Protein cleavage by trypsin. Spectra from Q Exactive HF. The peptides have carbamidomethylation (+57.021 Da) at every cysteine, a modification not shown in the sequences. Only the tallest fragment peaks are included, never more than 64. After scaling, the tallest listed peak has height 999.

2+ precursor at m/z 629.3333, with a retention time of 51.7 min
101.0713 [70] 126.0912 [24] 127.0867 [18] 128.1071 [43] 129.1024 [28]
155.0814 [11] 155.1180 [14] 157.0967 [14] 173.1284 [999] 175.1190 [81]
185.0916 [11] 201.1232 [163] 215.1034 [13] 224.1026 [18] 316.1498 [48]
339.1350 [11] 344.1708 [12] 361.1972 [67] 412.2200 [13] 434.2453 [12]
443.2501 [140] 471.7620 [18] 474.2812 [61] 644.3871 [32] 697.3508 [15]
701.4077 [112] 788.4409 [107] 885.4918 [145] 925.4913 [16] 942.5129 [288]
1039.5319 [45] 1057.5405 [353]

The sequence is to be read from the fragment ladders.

The precursor sits at m/z 629.3333 with charge 2+, so the neutral mass is 1256.652 Da.

y series, C-terminal end first, starting from the mass of water plus a proton (19.018):
y1 175.1190: +156.1012 = R
y2 361.1972: +186.0782 = W
y3 474.2812: +113.0840 = L/I
y(n) 644.3871: +170.1059 = perhaps A + V, or G + L/I (order unknown)
y(n) 701.4077: +57.0206 = G
y(n) 788.4409: +87.0332 = S
y(n) 885.4918: +97.0509 = P
y(n) 942.5129: +57.0211 = G
y(n) 1057.5405: +115.0276 = D
Last y -> MH+ (whole peptide): 200.12 = perhaps L/I + S, or T + V (order unknown)

From the N-terminus, the b series, with one proton (1.007) as its origin:
b2 201.1232: +200.1159 = perhaps L/I + S, or T + V (order unknown)
b3 316.1498: +115.0266 = D

So far the sequence reads <gap 200.1159>DGPSG<gap 170.1059>LWR, with masses in place of the unread parts. L = Leu or Ile.

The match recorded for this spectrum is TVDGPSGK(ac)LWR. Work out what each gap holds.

The gap of 200.1159 is TV, calculated 200.116.
The gap of 170.1059 is K(ac), calculated 170.106.
Peptide mass: 1256.651 Da (calculated).

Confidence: 99%
Fragment assignments: 173.1284 -> a2 | 1057.5405 -> y9 | 942.5129 -> y8 | 201.1232 -> b2 | 885.4918 -> y7 | 443.2501 -> y7++ | 701.4077 -> y5 | 788.4409 -> y6 | 175.1190 -> y1 | 361.1972 -> y2 | 474.2812 -> y3 | 316.1498 -> b3 | 1039.5319 -> y9-H2O | 644.3871 -> y4 | 126.0912 -> K(ac)-NH3 immonium | 127.0867 -> internal GP-CO | 471.7620 -> y8++ | 925.4913 -> y8-NH3 | 157.0967 -> internal PS-CO | 412.2200 -> internal PSGK(ac) | 215.1034 -> internal VD | 434.2453 -> y7-H2O++ | 344.1708 -> y2-NH3 | 185.0916 -> internal PS | 155.0814 -> internal GP